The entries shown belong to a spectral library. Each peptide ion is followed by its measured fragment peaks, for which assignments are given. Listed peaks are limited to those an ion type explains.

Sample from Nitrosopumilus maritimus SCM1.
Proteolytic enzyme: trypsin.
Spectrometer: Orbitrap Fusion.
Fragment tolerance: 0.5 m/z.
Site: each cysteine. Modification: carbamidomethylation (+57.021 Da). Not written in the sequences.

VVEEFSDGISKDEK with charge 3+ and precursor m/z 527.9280
129.09 421 y1-H2O+
147.10 218 y1+
171.15 999 a2+
199.17 370 b2+
258.16 316 y2-H2O+
276.20 374 y2+
391.19 125 y3+
519.29 269 y4+
563.29 206 y10++
606.36 218 y5+
627.82 162 y11++
692.36 518 y12++
741.85 189 y13++
776.45 302 y7+
891.49 129 y8+
978.51 295 y9+
1125.56 207 y10+
Match probability: 0.99

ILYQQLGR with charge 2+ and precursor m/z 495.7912
136.17 202 imm. Y
175.21 105 y1+
199.29 589 a2+
215.22 55 y2-NH3+
227.24 293 b2+
232.23 87 y2+
301.25 55 y5++
345.33 145 y3+
382.83 84 y6++
473.38 248 y4+
584.41 86 y5-NH3+
601.46 332 y5+
602.45 92 y5+ isotope
742.40 161 b6-NH3+
743.44 58 b6-NH3+ isotope
747.47 69 y6-NH3+
764.52 999 y6+
765.49 485 y6+ isotope
877.54 236 y7+
878.55 140 y7+ isotope
Match probability: 0.99

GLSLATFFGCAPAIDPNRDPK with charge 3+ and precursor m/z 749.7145
143.18 113 a2+
171.12 148 b2+
240.14 156 b3-H2O+
244.15 999 y2+
258.15 223 b3+
424.21 204 b5-H2O+
629.39 105 y5+
705.91 121 y13++
726.44 386 y6+
727.45 119 y6+ isotope
779.40 189 y14++
852.96 115 y15++
903.50 205 y16++
939.02 227 y17++
1122.62 227 y10+
1123.60 156 y10+ isotope
Match probability: 0.99

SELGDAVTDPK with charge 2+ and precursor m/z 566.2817
129.08 494 y1-H2O+
147.12 188 y1+
189.08 446 a2+
217.10 705 b2+
226.14 378 y2-H2O+
244.20 999 y2+
330.19 70 b3+
460.24 159 y4+
557.28 119 p-H2O++
559.32 144 y5+
630.37 151 y6+
631.41 55 y6+ isotope
672.36 174 b7+
673.35 63 b7+ isotope
745.44 183 y7+
802.42 592 y8+
803.41 296 y8+ isotope
870.42 84 b9-H2O+
915.53 437 y9+
916.50 233 y9+ isotope
Match probability: 0.99

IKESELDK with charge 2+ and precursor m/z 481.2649
129.17 999 y1-H2O+
147.12 109 y1+
225.18 28 b2-NH3+
242.26 120 b2+
262.24 104 y2+
371.33 54 b3+
372.21 17 b3+ isotope
375.30 76 y3+
376.36 15 y3+ isotope
424.77 460 y7++
441.28 22 b4-NH3+
472.32 26 p-H2O++
504.26 29 y4+
574.29 29 y5-NH3+
587.38 39 b5+
588.29 14 b5+ isotope
591.37 192 y5+
592.37 52 y5+ isotope
702.41 203 y6-H2O+
720.45 887 y6+
721.40 361 y6+ isotope
815.50 37 b7+
816.52 21 b7+ isotope
830.52 22 y7-H2O+
848.53 277 y7+
849.48 171 y7+ isotope
Match probability: 0.99

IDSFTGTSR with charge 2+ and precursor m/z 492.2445
120.16 77 imm. F
157.18 39 y1-H2O+
175.19 59 y1+
201.19 285 a2+
229.21 471 b2+
245.19 24 y2-NH3+
262.16 35 y2+
298.21 90 b3-H2O+
316.25 115 b3+
363.27 34 y3+
369.26 124 y7-H2O++
402.25 16 y4-H2O+
403.27 25 y4-NH3+
420.29 357 y4+
421.28 61 y4+ isotope
445.27 16 b4-H2O+
503.38 32 y5-H2O+
521.34 589 y5+
522.35 121 y5+ isotope
668.43 263 y6+
669.41 93 y6+ isotope
737.41 58 y7-H2O+
755.42 999 y7+
756.40 419 y7+ isotope
852.42 159 y8-H2O+
870.45 739 y8+
871.44 374 y8+ isotope
Match probability: 0.99